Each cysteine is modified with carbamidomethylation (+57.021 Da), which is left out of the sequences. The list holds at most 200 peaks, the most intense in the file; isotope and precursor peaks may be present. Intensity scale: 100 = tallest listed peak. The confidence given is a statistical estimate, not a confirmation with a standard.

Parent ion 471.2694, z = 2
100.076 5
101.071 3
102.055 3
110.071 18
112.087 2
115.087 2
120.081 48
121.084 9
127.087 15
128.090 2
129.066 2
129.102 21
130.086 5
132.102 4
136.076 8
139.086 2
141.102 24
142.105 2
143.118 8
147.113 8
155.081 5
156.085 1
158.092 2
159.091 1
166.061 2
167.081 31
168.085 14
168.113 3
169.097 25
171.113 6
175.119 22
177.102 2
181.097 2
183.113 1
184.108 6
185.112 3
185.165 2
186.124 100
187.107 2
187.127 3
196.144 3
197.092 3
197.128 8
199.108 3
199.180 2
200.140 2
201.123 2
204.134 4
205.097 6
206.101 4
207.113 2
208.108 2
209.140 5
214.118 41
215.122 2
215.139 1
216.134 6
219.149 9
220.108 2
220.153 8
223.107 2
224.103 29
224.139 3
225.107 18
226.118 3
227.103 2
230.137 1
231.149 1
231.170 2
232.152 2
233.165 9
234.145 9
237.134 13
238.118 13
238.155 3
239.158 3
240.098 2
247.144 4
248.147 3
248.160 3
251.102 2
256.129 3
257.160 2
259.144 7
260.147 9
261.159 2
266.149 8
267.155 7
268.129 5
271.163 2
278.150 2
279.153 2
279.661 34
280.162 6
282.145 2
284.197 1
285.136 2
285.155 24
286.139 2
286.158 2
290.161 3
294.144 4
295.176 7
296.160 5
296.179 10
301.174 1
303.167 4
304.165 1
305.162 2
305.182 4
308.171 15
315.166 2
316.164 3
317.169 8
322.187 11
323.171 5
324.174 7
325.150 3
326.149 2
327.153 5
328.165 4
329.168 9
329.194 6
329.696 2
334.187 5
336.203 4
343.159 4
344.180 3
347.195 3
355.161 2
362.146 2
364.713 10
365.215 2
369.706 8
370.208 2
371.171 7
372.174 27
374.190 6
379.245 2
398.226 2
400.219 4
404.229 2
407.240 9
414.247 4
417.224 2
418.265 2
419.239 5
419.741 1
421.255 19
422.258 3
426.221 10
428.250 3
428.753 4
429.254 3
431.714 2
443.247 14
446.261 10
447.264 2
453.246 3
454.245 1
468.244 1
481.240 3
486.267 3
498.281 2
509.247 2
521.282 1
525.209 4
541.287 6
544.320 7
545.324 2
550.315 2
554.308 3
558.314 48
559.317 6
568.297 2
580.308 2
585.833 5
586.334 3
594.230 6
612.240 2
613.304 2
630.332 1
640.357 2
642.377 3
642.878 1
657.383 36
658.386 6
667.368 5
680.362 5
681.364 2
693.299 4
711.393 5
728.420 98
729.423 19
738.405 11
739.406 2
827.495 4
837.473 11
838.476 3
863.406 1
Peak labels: y1 +R at 175.119, y2 +F at 322.187, y3 +V at 421.255, y4 +H at 558.314, y4 2+ at 279.661, y5 +V at 657.383, y5 2+ at 329.194, y6 +A at 728.420, y6 2+ at 364.713, y7 +V at 827.495, y7 2+ at 414.247, b2 +NV at 214.118, b3 +A at 285.155, b5 +VH at 521.282, y1-NH3 at 158.092, y2-NH3 at 305.162, y3-NH3 at 404.229, y4-NH3 at 541.287, y5-NH3 at 640.357, y6-NH3 at 711.393, b2-NH3 at 197.092, b3-NH3 at 268.129, a2 at 186.124, a3 at 257.160, internal VA-CO at 143.118, internal VA at 171.113, internal VH-CO at 209.140, internal VF-CO at 219.149, internal VH at 237.134, internal VF at 247.144, internal AVH at 308.171, internal VHV at 336.203, internal VAVH at 407.240, imm. H at 110.071, imm. R-NH3 at 112.087, imm. F at 120.081, imm. F M+1 at 121.084, a2 M+1 at 187.127, b2 M+1 at 215.122, y4 2+ M+1 at 280.162, b3 M+1 at 286.158, y5 2+ M+1 at 329.696, y6 2+ M+1 at 365.215, y3 M+1 at 422.258, y4 M+1 at 559.317, y5 M+1 at 658.386, y6 M+1 at 729.423
Candidate sequences:
1) NVAVHVFR 99%
Mods: none
Elemental formula: C43H68N14O10
Calculated mass: 940.5243 Da
Explained intensity: 48%
Backbone bonds with an ion: 7 of 7
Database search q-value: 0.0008
From protein: Transthyretin (TTR, P02766)
Location: 47-54
Cleavage: one end was not made by the enzyme

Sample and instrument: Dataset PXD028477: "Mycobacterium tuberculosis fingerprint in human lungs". Organisms in this study: Homo sapiens and Mycobacterium tuberculosis H37Rv. Proof-of-concept study testing whether pulmonary tuberculosis can be diagnosed from exhaled breath condensate (EBC) by detecting Mycobacterium tuberculosis lipids, lipoarabinomannan and proteins. Label-free proteomics compared individual EBCs from smear-positive adult TB patients and culture- or smear-positive children with healthy adults, healthy children and adults with bacterial pneumonia, and followed some children during anti-TB treatment. Recorded for this sample: material: exhaled breath condensate; extract: total protein, trypsin digest. Peptides were produced with trypsin as the protease. Instrument | Q Exactive HF-X.